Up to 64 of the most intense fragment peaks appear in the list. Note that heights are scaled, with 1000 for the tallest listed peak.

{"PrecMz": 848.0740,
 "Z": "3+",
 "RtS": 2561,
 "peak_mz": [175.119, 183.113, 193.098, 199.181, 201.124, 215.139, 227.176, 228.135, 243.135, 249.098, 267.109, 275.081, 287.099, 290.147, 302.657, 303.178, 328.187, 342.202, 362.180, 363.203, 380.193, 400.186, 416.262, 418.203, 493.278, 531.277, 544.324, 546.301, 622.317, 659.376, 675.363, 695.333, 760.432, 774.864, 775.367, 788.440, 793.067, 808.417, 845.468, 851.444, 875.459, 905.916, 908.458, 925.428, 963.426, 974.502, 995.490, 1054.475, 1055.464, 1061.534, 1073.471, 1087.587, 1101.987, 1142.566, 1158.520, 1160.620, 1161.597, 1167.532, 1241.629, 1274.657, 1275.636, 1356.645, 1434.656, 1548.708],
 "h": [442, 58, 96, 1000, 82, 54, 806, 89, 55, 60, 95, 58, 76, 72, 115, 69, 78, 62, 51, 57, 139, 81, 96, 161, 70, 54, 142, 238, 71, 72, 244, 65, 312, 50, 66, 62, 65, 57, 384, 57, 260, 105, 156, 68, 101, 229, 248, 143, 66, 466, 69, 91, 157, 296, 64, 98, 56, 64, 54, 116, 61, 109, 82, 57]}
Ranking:
  LLLGGYDDFNC(cam)NVWDTLKQDR, secure, 99%
Calculated mass: 2541.1958 Da | Error: +1.7 ppm | Intensity explained: 57% | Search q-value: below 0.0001 | Organism: Echinococcus multilocularis | Measured neutral mass: 2541.200 Da
Annotated peaks: 175.119 y1, 199.181 a2, 215.139 internal TL, 227.176 b2, 228.135 internal LGG, 275.081 internal NC(cam), 290.147 y2, 400.186 y3-H2O, 418.203 y3, 531.277 y8^2+, 546.301 y4, 659.376 y5, 760.432 y6, 774.864 y12^2+, 775.367 y12^2+ 13C, 875.459 y7, 905.916 y14^2+, 963.426 y15^2+, 1054.475 b18-NH3^2+, 1061.534 y8, 1073.471 y17^2+, 1101.987 y18^2+, 1158.520 y19^2+, 1160.620 y9, 1274.657 y10, 1434.656 y11, 1548.708 y12
Probably co-isolated: EHLIESTDELGNDLEGIMQLQR [z=3] - 267.109 b2, 303.178 y2, 380.193 b3, 416.262 y3, 493.278 b4, 544.324 y4, 622.317 b5, 675.363 y5, 788.440 y6, 845.468 y7, 925.428 b8, 1087.587 y9

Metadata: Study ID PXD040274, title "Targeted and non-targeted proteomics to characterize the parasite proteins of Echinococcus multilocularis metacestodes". Organism(s): Echinococcus multilocularis. Sample details: material: metacestode vesicle tissue; method: nanoLC C18, Q Exactive, data-dependent label-free. Digestion was done with trypsin. Acquired with HCD fragmentation.